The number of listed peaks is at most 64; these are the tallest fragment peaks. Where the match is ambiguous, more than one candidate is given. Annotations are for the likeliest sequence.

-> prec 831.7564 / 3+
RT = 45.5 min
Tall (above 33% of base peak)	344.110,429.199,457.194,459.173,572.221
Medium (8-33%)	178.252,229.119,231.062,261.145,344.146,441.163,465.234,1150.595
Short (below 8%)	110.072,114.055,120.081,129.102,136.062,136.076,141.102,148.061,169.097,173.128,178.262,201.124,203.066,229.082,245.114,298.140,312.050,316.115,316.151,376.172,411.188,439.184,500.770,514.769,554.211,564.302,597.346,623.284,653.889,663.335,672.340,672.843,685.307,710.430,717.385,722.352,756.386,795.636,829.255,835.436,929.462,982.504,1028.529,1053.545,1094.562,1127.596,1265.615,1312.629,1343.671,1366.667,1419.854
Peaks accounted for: 148.061 [y1 +E], 623.284 [y5], 722.352 [y6 +V], 835.436 [y7 +L], 982.504 [y8 +F], 1053.545 [y9 +A], 1150.595 [y10 +P], 1265.615 [y11 +D], 1366.667 [y12 +T], 717.385 [b7], 929.462 [b9 +PD], 465.234 [b9²⁺], 1028.529 [b10 +V], 514.769 [b10²⁺], 1127.596 [b11 +V], 564.302 [b11²⁺], 1343.671 [b13 +TD], 672.340 [b13²⁺], 756.386 [b15²⁺ +PA], 663.335 [b13-H2O²⁺], 110.072 [imm. H], 120.081 [imm. F], 672.843 [b13²⁺ M+1]
Hits:
* (-17.03)-QGHVRVGPDVVTDPAFLVTRSME [99%]
Precursor mass error: -0.3 ppm
Protein: U3 small nucleolar ribonucleoprotein protein IMP3 (IMP3, Q9NV31)
Organism: Homo sapiens
Neutral mass: 2492.247 Da

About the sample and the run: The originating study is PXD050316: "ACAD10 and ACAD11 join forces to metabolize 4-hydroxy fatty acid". The sample was sourced from Homo sapiens. The study examines how ACAD10 and ACAD11 metabolize 4-hydroxy fatty acids and how ACAD10 is internally cleaved during maturation. This dataset contains proteomic analysis of HA-tagged ACAD10 pulled down from HepG2 cells, used to map the internal cleavage site of ACAD10 by searching with trypsin or GluC (semi-specific) digestion settings. Conditions of this sample: material: cell lysate affinity pull-down; extract: anti-HA pull-down. The enzyme used for digestion was Glu-C. Measured on Orbitrap Fusion Lumos (HCD).